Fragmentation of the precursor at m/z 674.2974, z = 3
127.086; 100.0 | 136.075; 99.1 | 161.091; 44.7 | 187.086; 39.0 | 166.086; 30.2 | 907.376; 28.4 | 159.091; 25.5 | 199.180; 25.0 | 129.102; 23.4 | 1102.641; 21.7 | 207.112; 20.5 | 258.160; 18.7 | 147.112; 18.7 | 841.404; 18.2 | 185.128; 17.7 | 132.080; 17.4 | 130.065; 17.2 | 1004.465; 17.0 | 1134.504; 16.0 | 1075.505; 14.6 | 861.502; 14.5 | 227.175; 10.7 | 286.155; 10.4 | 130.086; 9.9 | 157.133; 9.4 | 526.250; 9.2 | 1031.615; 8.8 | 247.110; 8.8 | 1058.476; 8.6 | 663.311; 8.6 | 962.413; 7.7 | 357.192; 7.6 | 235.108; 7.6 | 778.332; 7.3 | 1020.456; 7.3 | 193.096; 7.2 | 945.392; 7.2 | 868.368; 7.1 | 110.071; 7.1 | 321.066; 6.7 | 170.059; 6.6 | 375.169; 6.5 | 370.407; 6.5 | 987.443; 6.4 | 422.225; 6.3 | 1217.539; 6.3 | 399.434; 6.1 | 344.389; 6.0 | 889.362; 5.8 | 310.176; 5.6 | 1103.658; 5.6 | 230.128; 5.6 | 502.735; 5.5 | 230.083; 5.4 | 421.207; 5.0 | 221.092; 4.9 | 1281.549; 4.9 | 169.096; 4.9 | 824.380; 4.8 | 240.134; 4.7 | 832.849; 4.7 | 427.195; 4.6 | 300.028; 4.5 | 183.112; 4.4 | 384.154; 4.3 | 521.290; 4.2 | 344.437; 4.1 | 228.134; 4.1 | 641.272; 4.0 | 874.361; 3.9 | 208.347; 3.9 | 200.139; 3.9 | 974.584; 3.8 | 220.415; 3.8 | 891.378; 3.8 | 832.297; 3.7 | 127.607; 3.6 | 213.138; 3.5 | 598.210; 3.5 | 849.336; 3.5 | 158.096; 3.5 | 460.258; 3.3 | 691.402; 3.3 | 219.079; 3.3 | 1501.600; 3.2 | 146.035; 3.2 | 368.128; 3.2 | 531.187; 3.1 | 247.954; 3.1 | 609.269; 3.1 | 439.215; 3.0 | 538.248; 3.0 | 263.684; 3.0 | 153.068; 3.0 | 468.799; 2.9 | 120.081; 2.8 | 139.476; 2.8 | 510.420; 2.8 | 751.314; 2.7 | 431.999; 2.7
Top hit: VWAYGYM(+15.99)NIEDHSEYK
How sure: 99%
PTMs: oxidation on M7
Elemental formula: C92H125N21O29S
Precursor mass error: +1.5 ppm
Intensity explained: 35%
Protein match: DNA polymerase (2, P03680)
Protein positions: 24-39
Order taken from the database: V1-W2, G5-Y6
Fragment matches: 136.075: imm(Y) | 907.376: y7 | 159.091: imm(W) | 129.102: y1-H2O | 258.160: a2 | 147.112: y1 | 1134.504: y9 | 286.155: b2 | 130.086: y1-NH3 | 526.250: y4 | 663.311: y5 | 357.192: b3 | 778.332: y6 | 1020.456: y8 | 868.368: y14++ | 110.071: imm(H) | 1217.539: y10-CH4SO | 889.362: y7-H2O | 310.176: y2 | 421.207: y3-H2O | 1281.549: y10 | 832.849: y13++ | 384.154: internal YGY | 641.272: y10++ | 1501.600: y12 | 368.128: internal GYM(+15.99) | 531.187: internal YGYM(+15.99) | 439.215: y3 | 751.314: y12++
Probably co-isolated: VM(+15.99)AGLGIAVVSTSK, 2+, precursor 674.88. Ions: 247.110: b2 | 375.169: b4 | 422.225: y4 | 521.290: y5 | 691.402: y7 | 861.502: y9 | 974.584: y10 | 1102.641: y12

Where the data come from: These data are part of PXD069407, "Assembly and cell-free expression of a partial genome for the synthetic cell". Proteins were proteolysed with trypsin. The peptides were measured on Q Exactive.